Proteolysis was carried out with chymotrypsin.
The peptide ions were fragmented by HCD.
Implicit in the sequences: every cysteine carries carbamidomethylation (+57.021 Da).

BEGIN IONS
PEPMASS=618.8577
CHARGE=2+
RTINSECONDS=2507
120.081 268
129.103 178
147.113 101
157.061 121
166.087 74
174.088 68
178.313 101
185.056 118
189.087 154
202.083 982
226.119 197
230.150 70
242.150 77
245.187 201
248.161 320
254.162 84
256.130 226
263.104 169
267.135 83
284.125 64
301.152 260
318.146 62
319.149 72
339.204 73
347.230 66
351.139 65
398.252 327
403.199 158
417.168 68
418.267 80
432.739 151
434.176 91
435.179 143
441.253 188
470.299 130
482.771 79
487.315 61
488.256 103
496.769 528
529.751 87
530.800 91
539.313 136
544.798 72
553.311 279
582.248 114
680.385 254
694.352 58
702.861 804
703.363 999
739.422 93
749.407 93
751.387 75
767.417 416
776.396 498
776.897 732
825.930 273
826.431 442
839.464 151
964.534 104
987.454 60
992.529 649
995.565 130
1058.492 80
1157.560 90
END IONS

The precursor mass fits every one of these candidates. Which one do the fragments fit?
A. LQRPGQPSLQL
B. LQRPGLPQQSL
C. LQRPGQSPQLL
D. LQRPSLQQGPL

The answer is C, LQRPGQSPQLL. Matches among the b and y ions: 7 for A, 5 for B, 12 for C and 5 for D.

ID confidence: high
Matched peaks: 242.15 [b2+]; 245.19 [y2+]; 339.20 [internal PQL]; 398.25 [b3+]; 432.74 [b8++]; 470.30 [y4+]; 488.26 [b9-NH3++]; 496.77 [b9++]; 544.80 [b10-NH3++]; 553.31 [b10++]; 680.39 [b6+]; 739.42 [a7+]; 749.41 [b7-H2O+]; 767.42 [b7+]; 839.46 [y8+]; 964.53 [a9+]; 992.53 [b9+]; 995.57 [y9+]